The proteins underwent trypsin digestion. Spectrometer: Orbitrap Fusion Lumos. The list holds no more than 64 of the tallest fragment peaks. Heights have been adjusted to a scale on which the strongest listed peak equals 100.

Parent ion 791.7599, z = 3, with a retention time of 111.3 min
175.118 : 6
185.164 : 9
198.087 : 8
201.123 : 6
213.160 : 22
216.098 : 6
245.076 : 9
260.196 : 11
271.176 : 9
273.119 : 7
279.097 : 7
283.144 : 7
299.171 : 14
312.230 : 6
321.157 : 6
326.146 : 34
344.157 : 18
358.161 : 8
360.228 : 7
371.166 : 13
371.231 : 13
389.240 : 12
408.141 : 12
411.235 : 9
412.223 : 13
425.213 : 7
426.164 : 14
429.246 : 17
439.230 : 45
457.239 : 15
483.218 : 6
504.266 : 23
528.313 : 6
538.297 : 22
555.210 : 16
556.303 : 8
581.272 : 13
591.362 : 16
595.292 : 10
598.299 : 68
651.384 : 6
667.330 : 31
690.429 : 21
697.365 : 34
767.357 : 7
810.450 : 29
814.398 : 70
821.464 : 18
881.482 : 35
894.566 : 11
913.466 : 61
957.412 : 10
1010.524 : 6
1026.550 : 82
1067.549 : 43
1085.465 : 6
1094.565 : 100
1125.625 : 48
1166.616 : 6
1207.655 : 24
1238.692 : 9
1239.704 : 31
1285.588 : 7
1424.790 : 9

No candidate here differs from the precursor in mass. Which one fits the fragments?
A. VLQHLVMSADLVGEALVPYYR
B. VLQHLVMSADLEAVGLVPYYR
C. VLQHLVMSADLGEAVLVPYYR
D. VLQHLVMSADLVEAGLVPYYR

A: VLQHLVMSADLVGEALVPYYR.

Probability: 99%
Peak annotations: 175.118 -> y1 | 185.164 -> a2 | 213.160 -> b2 | 321.157 -> y2-17 | 411.235 -> b7^2 | 581.272 -> y4-17 | 591.362 -> b5 | 598.299 -> y4 | 690.429 -> b6 | 697.365 -> y5 | 810.450 -> y6 | 821.464 -> b7 | 881.482 -> y7 | 1010.524 -> y8 | 1067.549 -> y9 | 1094.565 -> b10 | 1166.616 -> y10 | 1207.655 -> b11
Probably mixed in: GTGGAFVLVLYDELK [z=2] - 216.098 -> b3 | 260.196 -> y2 | 273.119 -> b4 | 344.157 -> b5 | 389.240 -> y3 | 504.266 -> y4 | 667.330 -> y5 | 1238.692 -> y10